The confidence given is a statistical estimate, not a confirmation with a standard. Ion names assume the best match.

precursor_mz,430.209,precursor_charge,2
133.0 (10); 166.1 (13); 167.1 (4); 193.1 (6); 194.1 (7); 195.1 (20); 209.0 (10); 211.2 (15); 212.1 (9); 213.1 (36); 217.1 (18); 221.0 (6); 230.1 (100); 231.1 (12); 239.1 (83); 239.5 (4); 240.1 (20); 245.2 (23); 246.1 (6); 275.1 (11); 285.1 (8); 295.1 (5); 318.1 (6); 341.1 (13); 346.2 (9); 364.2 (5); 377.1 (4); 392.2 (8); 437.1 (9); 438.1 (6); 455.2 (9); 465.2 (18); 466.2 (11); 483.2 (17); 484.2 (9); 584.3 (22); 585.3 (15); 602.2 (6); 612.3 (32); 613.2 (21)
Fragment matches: 133.0 y1 +N, 230.1 y2 +P, 377.1 y3 +F, 239.1 b2 +HT, 483.2 b4 +PF, 213.1 y2-NH3, 221.0 b2-H2O, 318.1 b3-H2O, 465.2 b4-H2O, 612.3 b5-H2O, 211.2 a2, 602.2 a5
Peptide matches:
1. HTPFFPN [almost certain]
PTMs: none
Formula: C42H54N10O10
Monoisotopic mass: 858.4024 Da
Bonds covered: 4 of 6
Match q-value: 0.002
From protein: Elongation factor Tu (tuf, Q118Z2)
Protein positions: 330-336
Peptide ends: one end was not made by the enzyme
Stretches of unproven order: H1-T2, P3-F4

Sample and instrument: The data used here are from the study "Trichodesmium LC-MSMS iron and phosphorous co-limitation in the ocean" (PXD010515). Sample source (organism): Trichodesmium erythraeum IMS101. Experimental condition: strain: IMS101. The protease here was trypsin. Spectra from Orbitrap Fusion. Fragments were measured at unit resolution, so match them within 0.5 m/z.